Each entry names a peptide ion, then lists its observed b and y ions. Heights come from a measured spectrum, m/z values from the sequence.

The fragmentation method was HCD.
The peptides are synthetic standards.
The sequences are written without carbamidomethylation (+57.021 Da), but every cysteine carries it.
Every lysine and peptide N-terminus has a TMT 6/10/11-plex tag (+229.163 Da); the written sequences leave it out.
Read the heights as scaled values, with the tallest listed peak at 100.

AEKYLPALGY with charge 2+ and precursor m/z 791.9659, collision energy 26
182.0812 1 y1
239.1026 1 y2
301.2073 2 b1
352.1867 3 y3
430.2499 3 b2
520.2766 30 y5
532.3312 55 b5^2
580.8576 6 b6^2
616.3762 60 b7^2
633.3607 3 y6
672.9182 100 b8^2
701.4290 48 b9^2
787.5078 2 b3
950.5712 10 b4
1063.6552 42 b5
1153.6819 3 y8
1231.7451 4 b7
1282.7245 2 y9
1344.8291 1 b8

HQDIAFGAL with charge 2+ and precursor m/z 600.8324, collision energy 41
132.1019 24 y1
203.1390 13 y2
260.1605 2 y3
362.2030 47 b4^2
367.2291 27 b1
397.7216 35 b5^2
495.2877 11 b2
610.3146 100 b3
723.3987 25 b4
794.4358 29 b5
941.5042 2 b6
998.5257 2 b7

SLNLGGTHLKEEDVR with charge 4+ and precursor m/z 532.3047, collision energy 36
175.1190 25 y1
274.1874 100 y2
317.2022 15 b1
389.2143 2 y3
418.9050 8 y8^3
430.2863 23 b2
471.5947 4 y10^3
490.6018 4 y11^3
493.9731 6 b10^3
502.7823 15 y6^2
505.2850 9 b8^2
518.2569 2 y4
528.2965 17 y12^3
536.9873 6 b11^3
544.3292 87 b3
559.3243 26 y7^2
561.8271 2 b9^2
580.0015 6 b12^3
618.3438 43 b13^3
627.8538 19 y8^2
651.3666 6 b14^3
678.3777 8 y9^2
706.8884 21 y10^2
714.4348 8 b5
735.3991 34 y11^2
771.4562 13 b6
791.9412 4 y12^2
848.9626 4 y13^2
872.5039 15 b7

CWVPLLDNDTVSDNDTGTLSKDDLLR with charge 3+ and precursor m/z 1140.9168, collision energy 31
175.1190 10 y1
390.2009 20 b1
401.2871 30 y3
516.3140 20 y4
576.2802 40 b2
675.3486 100 b3
724.4196 50 y11^2
838.9545 40 y13^2
885.4854 10 b5
939.9839 10 y15^2
1040.0420 20 y17^2
1113.5964 30 b7
1154.5769 20 y19^2
1342.6663 10 b9
1373.7008 40 y23^2

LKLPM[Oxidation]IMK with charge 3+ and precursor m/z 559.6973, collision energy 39
343.2543 16 b1
350.7597 52 b2^2
376.2757 57 y1
407.3018 100 b3^2
432.7479 8 y5^2
455.8281 7 b4^2
507.3162 40 y2
529.3458 20 b5^2
585.8879 7 b6^2
620.4003 28 y3
651.4081 5 b7^2
667.9188 5 y7^2
700.5121 13 b2
767.4357 2 y4
813.5963 13 b3
864.4885 12 y5
1301.8090 4 b7

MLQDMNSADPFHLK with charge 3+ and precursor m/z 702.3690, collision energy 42
313.7130 57 y3^2
361.2107 35 b1
376.2757 100 y1
387.2472 7 y4^2
435.7736 8 y5^2
474.2948 30 b2
489.3598 98 y2
602.3533 20 b3
626.4187 37 y3
717.3802 74 b4
773.4871 9 y4
848.4208 14 b5
870.5399 13 y5
962.4637 8 b6
985.5668 1 y6
1049.4957 4 b7
1120.5328 2 b8
1235.5598 11 b9

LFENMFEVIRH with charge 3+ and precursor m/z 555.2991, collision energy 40
156.0768 25 y1
262.6688 2 y4^2
312.1779 10 y2
343.2543 34 b1
400.7243 2 y6^2
425.2619 20 y3
490.3227 35 b2
524.3303 33 y4
619.3653 60 b3
653.3729 46 y5
733.4082 100 b4
800.4413 28 y6
864.4487 20 b5
931.4818 3 y7
1011.5171 2 b6
1140.5597 2 b7

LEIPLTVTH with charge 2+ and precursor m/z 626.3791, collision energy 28
156.0768 100 y1
257.1244 16 y2
334.1923 3 y6^2
343.2543 3 b1
356.1928 3 y3
472.2969 4 b2
585.3809 10 b3
795.5178 4 b5
896.5654 8 b6
995.6339 11 b7
1096.6815 50 b8

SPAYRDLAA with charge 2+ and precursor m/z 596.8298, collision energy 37
161.0921 19 y2
274.1761 2 y3
317.2022 80 b1
402.7319 25 b5^2
438.7323 5 y8^2
460.2454 100 b6^2
485.2921 59 b3
516.7874 16 b7^2
545.3042 5 y5
552.3060 29 b8^2
648.3555 32 b4
708.3675 5 y6
779.4046 6 y7
876.4574 76 y8

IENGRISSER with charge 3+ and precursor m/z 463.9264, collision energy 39
175.1190 100 y1
343.2543 21 b1
391.1936 11 y3
400.2348 22 b5^2
402.7198 5 y7^2
459.7412 33 y8^2
472.2969 30 b2
478.2256 58 y4
500.2929 6 b7^2
524.2625 12 y9^2
543.8089 19 b8^2
586.3398 13 b3
591.3097 39 y5
608.3302 48 b9^2
643.3613 16 b4